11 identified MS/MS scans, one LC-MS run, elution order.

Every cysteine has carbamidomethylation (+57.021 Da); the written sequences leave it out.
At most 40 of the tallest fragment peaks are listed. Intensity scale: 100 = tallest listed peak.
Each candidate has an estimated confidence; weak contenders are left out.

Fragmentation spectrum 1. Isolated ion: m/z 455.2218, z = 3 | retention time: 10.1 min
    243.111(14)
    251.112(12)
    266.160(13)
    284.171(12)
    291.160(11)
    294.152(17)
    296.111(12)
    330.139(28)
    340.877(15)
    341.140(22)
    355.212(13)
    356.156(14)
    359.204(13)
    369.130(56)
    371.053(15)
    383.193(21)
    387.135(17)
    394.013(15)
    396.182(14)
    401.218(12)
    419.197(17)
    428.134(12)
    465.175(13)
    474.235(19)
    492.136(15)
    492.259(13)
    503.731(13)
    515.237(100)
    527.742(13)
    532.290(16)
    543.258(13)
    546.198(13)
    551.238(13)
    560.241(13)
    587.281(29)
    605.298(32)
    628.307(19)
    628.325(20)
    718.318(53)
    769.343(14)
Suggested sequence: KFTNNMICAHK, 0.99
Formula: C58H94N18O16S2
Precursor error: -7.4 ppm
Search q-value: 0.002
Interpreted peaks: 515.237 (y4); 369.130 (CAH internal); 605.298 (b5); 330.139 (TNN internal); 628.325 (y5); 474.235 (b4-NH3); 294.152 (b5-H2O++); 266.160 (y2-H2O); 355.212 (y3); 359.204 (b3-H2O); 284.171 (y2)

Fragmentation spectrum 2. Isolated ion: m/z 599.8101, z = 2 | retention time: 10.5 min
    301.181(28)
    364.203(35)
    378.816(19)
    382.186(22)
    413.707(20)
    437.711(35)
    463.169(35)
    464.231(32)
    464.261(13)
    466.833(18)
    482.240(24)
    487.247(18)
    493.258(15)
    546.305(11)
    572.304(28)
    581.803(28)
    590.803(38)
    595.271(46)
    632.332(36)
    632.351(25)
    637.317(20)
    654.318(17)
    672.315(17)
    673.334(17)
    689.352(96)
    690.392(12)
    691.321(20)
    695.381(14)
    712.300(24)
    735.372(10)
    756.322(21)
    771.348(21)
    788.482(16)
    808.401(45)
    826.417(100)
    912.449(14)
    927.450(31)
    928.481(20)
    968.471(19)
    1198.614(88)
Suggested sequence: GTLTHGSVVDGR, 0.90
Formula: C49H83N17O18
Precursor error: -3.8 ppm
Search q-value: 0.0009
Interpreted peaks: 826.417 (y8); 689.352 (y7); 1198.614 (prec); 808.401 (y8-H2O); 590.803 (prec-H2O++); 632.332 (y6); 464.231 (y9++); 927.450 (y9); 413.707 (y8++); 654.318 (b7); 672.315 (y7-NH3); 735.372 (b8-H2O)

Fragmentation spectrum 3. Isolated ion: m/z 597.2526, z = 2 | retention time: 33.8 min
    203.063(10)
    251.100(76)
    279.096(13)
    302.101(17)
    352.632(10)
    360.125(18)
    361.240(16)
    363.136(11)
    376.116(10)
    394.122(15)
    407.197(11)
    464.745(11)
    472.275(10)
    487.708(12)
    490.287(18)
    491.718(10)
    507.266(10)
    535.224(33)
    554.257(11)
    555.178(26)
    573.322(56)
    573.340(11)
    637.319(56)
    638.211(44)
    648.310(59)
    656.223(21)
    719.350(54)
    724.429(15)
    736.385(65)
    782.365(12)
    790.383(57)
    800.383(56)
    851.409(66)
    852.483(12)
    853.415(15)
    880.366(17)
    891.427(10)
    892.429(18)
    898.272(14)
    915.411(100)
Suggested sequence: DYDYM(+15.99)ETIK, 0.99
Formula: C52H76N10O20S
Precursor error: -4.3 ppm
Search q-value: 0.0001
Interpreted peaks: 915.411 (y7); 251.100 (a2); 851.409 (y7-CH4SO); 736.385 (y6-CH4SO); 800.383 (y6); 637.319 (y5); 573.322 (y5-CH4SO); 490.287 (y4); 361.240 (y3); 394.122 (b3); 279.096 (b2); 782.365 (y6-H2O); 472.275 (y4-H2O); 376.116 (b3-H2O)
Likely co-fragmented peptide: DDATAAIECAR [z=2] - 535.224 (y4); 648.310 (y5); 719.350 (y6); 790.383 (y7); 891.427 (y8)

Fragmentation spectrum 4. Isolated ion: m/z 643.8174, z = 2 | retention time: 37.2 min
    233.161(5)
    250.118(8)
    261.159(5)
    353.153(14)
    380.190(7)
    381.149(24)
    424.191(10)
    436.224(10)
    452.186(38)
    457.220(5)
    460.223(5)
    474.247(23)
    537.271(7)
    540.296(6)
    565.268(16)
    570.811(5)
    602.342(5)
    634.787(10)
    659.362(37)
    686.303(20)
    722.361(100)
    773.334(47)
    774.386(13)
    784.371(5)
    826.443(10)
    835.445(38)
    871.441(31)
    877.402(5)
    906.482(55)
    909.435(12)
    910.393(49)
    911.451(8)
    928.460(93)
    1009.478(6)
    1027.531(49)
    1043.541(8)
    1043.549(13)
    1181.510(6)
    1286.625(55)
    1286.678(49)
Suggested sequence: DAGHALPGYMVR, 0.90
Formula: C56H87N17O16S
Precursor error: -2.7 ppm
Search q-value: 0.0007
Interpreted peaks: 722.361 (y6); 1286.625 (prec); 906.482 (y8); 835.445 (y7); 452.186 (b5); 381.149 (b4); 565.268 (b6); 353.153 (a4); 424.191 (a5); 1043.541 (y9); 537.271 (a6)
Likely co-fragmented peptide: FLVGPDGKPAMR [z=2] - 261.159 (b2); 474.247 (y4); 602.342 (y5); 659.362 (y6); 774.386 (y7); 871.441 (y8); 928.460 (y9); 1027.531 (y10)

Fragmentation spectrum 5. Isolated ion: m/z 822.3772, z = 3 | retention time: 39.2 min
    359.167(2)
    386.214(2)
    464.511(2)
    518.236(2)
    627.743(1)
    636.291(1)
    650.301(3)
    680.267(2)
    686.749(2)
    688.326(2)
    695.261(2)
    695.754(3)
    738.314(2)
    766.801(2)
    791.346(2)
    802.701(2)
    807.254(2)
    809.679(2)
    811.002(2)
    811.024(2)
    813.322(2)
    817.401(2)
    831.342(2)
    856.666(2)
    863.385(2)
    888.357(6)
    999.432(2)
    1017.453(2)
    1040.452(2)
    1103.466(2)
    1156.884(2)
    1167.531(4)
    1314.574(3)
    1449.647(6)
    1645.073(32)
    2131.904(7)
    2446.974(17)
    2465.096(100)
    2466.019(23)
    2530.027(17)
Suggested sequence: RSDCPAGSGKPWTECNYLPNR, 0.90
Formula: C103H157N33O34S2
Precursor error: +3.5 ppm
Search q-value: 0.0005
Interpreted peaks: 2465.096 (prec); 888.357 (b9); 1449.647 (y11); 650.301 (b12++); 386.214 (y3); 831.342 (b8); 1040.452 (b18++); 813.322 (b8-H2O); 359.167 (b3); 999.432 (b10-NH3)

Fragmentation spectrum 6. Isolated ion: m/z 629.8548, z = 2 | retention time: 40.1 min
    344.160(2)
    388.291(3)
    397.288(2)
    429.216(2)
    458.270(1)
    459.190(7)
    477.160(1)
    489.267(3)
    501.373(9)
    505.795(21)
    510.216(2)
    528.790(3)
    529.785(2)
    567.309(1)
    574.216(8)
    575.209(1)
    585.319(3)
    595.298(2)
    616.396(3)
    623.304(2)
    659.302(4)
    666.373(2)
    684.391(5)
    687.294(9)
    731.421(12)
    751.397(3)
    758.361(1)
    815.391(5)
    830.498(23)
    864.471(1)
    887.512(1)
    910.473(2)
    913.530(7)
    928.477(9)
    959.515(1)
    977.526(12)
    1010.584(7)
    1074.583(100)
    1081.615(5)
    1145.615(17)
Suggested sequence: IAPM(+15.99)VDDIKLK, 0.99
Formula: C56H99N13O17S
Precursor error: -4.1 ppm
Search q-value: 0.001
Interpreted peaks: 1074.583 (y9); 830.498 (y7); 1145.615 (y10); 977.526 (y8); 731.421 (y6); 687.294 (PM(+15.99)VDDI internal); 501.373 (y4); 574.216 (PM(+15.99)VDD internal); 459.190 (PM(+15.99)VD internal); 913.530 (y8-CH4SO); 1010.584 (y9-CH4SO); 1081.615 (y10-CH4SO); 616.396 (y5); 528.790 (y9-H2O++); 388.291 (y3); 489.267 (y8++); 429.216 (b4); 344.160 (PM(+15.99)V internal); 477.160 (M(+15.99)VDD internal); 959.515 (y8-H2O)

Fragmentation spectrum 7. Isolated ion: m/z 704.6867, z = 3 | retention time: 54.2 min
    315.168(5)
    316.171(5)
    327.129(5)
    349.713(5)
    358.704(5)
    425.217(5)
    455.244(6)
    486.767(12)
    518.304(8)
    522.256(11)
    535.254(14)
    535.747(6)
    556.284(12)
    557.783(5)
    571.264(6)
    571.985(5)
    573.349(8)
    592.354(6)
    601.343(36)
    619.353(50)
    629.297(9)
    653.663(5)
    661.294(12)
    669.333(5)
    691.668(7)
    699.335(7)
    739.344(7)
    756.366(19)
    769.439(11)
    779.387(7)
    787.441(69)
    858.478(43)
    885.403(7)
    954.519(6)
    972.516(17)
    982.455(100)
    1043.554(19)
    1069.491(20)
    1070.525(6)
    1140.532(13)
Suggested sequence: HPVIATPAANASPESNNFFK, 0.99
Formula: C95H142N26O29
Precursor error: -2.5 ppm
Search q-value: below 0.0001
Interpreted peaks: 982.455 (y8); 787.441 (b8); 619.353 (b6); 858.478 (b9); 601.343 (b6-H2O); 1069.491 (y9); 1043.554 (b11); 756.366 (y6); 972.516 (b10); 535.254 (y9++); 1140.532 (y10); 486.767 (b10++); 769.439 (b8-H2O); 518.304 (b5); 739.344 (y6-NH3); 779.387 (b16++); 885.403 (y7); 954.519 (b10-H2O); 316.171 (b3-H2O); 669.333 (y5); 358.704 (b7++)

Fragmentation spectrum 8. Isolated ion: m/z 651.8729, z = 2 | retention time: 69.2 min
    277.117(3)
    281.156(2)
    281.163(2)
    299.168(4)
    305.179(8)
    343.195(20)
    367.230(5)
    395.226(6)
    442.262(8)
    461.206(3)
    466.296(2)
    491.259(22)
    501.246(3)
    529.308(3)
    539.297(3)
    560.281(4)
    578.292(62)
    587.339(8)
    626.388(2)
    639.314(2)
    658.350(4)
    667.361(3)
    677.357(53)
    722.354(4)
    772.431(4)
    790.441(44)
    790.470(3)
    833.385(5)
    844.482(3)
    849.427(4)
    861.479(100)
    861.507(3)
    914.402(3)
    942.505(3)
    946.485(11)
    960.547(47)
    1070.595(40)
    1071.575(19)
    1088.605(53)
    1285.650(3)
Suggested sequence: TIQVALVSWGTK, 0.99
Formula: C60H99N15O17
Precursor error: -2.4 ppm
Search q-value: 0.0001
Interpreted peaks: 861.479 (y8); 578.292 (y5); 1088.605 (y10); 677.357 (y6); 960.547 (y9); 790.441 (y7); 1070.595 (y10-H2O); 491.259 (y4); 343.195 (b3); 1071.575 (y10-NH3); 305.179 (y3); 442.262 (b4); 299.168 (QVA internal); 560.281 (y5-H2O); 772.431 (y7-H2O); 626.388 (b6)

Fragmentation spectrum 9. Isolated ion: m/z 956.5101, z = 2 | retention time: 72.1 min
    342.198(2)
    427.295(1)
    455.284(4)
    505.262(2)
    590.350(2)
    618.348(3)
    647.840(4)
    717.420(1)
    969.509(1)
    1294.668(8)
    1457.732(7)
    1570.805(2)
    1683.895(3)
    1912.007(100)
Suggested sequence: VELLYPLDHDQTSIIR, 0.90
Formula: C86H138N22O27
Precursor error: -2.4 ppm
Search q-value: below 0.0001
Interpreted peaks: 1912.007 (prec); 1294.668 (y11); 1457.732 (y12); 647.840 (y11++); 455.284 (b4); 1683.895 (y14); 618.348 (b5); 342.198 (b3); 590.350 (a5); 1570.805 (y13); 717.420 (y6); 969.509 (y8)

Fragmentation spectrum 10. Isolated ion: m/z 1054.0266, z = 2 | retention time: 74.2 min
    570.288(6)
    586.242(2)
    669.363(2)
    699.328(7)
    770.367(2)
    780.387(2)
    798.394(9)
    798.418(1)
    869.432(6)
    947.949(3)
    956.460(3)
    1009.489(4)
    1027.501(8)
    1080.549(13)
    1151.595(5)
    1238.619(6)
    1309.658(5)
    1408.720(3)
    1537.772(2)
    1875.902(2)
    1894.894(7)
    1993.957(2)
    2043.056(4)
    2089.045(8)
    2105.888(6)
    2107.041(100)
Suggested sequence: IVGGDGAEVASAPWQVM(+15.99)LYK, 0.99
Formula: C95H147N23O29S
Precursor error: -3.3 ppm
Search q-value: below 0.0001
Interpreted peaks: 2107.041 (prec); 1080.549 (y8); 798.394 (b9); 1027.501 (b12); 1894.894 (y18); 699.328 (b8); 570.288 (b7); 869.432 (b10); 1238.619 (y10); 1309.658 (y11); 1151.595 (y9); 1009.489 (b12-H2O); 947.949 (y18++); 956.460 (b11); 1408.720 (y12); 780.387 (b9-H2O); 1537.772 (b16); 669.363 (y5); 1993.957 (y19)

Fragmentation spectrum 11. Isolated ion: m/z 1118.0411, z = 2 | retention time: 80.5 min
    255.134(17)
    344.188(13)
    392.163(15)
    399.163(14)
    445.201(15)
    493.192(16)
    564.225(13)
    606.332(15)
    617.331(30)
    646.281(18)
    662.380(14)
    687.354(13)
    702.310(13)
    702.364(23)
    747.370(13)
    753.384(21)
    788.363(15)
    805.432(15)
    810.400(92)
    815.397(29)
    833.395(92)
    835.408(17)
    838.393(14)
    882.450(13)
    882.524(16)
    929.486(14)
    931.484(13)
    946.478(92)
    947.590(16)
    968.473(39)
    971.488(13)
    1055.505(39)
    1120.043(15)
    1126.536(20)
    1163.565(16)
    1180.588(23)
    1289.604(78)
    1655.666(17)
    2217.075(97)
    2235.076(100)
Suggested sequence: EVFSEAGLLYASSAGFQTTTR, 0.90
Formula: C99H151N25O34
Precursor error: -8.0 ppm
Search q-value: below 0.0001
Interpreted peaks: 2235.076 (prec); 810.400 (y7); 946.478 (b9); 833.395 (b8); 1289.604 (y12); 968.473 (y9); 1055.505 (y10); 815.397 (b8-H2O); 1180.588 (b11); 753.384 (y6); 1126.536 (y11); 606.332 (y5); 445.201 (b4-H2O); 702.310 (b7-H2O)

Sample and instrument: Digest: trypsin. The instrument in this experiment was timsTOF Pro.